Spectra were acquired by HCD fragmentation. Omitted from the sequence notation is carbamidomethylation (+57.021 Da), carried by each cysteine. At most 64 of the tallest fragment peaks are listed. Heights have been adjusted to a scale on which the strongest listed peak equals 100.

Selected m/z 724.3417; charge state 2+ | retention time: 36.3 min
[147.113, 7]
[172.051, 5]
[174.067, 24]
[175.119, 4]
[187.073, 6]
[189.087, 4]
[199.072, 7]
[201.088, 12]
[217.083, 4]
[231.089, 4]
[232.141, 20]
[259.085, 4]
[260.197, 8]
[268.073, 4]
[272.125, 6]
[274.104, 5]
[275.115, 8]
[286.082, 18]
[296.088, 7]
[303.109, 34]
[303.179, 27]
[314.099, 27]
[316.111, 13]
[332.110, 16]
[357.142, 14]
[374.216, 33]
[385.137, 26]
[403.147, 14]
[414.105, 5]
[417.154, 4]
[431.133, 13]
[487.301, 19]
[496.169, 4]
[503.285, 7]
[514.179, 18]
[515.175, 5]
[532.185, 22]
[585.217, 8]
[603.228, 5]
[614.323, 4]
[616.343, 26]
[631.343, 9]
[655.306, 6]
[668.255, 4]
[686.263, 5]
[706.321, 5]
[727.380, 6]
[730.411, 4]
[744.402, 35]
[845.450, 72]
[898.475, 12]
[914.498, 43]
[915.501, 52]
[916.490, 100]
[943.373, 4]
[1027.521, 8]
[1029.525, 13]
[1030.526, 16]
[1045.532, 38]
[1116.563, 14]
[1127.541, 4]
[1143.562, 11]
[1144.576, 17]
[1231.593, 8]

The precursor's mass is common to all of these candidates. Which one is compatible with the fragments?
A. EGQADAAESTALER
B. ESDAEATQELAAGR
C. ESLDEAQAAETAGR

(B)

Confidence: 99%
Fragment matches: 916.490 y9 | 845.450 y8 | 1045.532 y10 | 744.402 y7 | 374.216 y4 | 314.099 b3-H2O | 303.179 y3 | 616.343 y6 | 385.137 b4-H2O | 532.185 b5 | 232.141 y2 | 487.301 y5 | 514.179 b5-H2O | 332.110 b3 | 1116.563 y11 | 403.147 b4 | 201.088 int. AE | 898.475 y9-H2O | 585.217 b6-H2O | 1231.593 y12 | 1027.521 y10-H2O | 199.072 b2-H2O | 727.380 y7-NH3 | 272.125 int. AEA | 187.073 int. DA | 686.263 b7-H2O | 603.228 b6 | 274.104 int. SDA | 175.119 y1 | 217.083 b2 | 943.373 b9-H2O | 189.087 a2